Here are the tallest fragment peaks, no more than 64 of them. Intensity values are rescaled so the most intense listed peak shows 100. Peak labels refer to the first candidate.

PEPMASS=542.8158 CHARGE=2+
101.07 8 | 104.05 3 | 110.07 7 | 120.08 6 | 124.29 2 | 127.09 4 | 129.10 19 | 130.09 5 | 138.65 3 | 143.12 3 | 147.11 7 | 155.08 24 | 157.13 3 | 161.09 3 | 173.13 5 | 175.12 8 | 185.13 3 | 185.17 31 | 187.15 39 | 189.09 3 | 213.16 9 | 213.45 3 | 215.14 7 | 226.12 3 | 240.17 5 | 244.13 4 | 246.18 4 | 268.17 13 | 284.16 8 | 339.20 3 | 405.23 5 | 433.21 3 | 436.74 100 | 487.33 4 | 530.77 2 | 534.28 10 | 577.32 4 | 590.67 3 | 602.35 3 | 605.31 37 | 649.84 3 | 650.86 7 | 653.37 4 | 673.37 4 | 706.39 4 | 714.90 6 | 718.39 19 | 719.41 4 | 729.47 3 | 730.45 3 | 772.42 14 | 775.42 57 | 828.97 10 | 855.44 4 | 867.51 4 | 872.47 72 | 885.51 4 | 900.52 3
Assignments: 175.12 [y1 +R]; 405.23 [y3 +VM]; 534.28 [y4 +E]; 605.31 [y5 +A]; 718.39 [y6 +I]; 775.42 [y7 +G]; 872.47 [y8 +P]; 436.74 [y8^2]; 213.16 [b2 +IV]; 855.44 [y8-NH3]; 185.17 [a2]; 127.09 [int. PG-CO]; 155.08 [int. PG]; 157.13 [int. IA-CO]; 185.13 [int. IA]; 268.17 [int. PGI]; 339.20 [int. PGIA]; 104.05 [imm(M)]
Peptide: IVPGIAEVMR [firm]
Modifications: none | Monoisotopic mass: 1083.6111 Da | Precursor error: +5.5 ppm | Matched intensity: 63% | Bonds covered: 7 of 9 | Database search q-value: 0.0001 | Precursor neutral mass: 1083.617 Da | Stretches of unproven order: I1-V2, V8-M9
Likely also present: TLTSLIDKFNATHKDIQVK (4+, m/z 543.81): 147.11 [y1]; 215.14 [b2]; 246.18 [y2]; 487.33 [y4]; 602.35 [y5]; 730.45 [y6]; 867.51 [y7]

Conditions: Sample from Acididesulfobacillus acetoxydans. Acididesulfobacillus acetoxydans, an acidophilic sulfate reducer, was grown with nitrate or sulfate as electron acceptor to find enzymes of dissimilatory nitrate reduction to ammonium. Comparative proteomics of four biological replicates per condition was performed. Sample conditions: strain: DSM 29876; material: cells; medium: anoxic basal medium with glycerol and yeast extract; time: mid-exponential phase; treatment: sulfate as electron acceptor (20 mM sulfate). Protease used: trypsin. The instrument was Orbitrap Exploris 480, and the fragmentation method was HCD.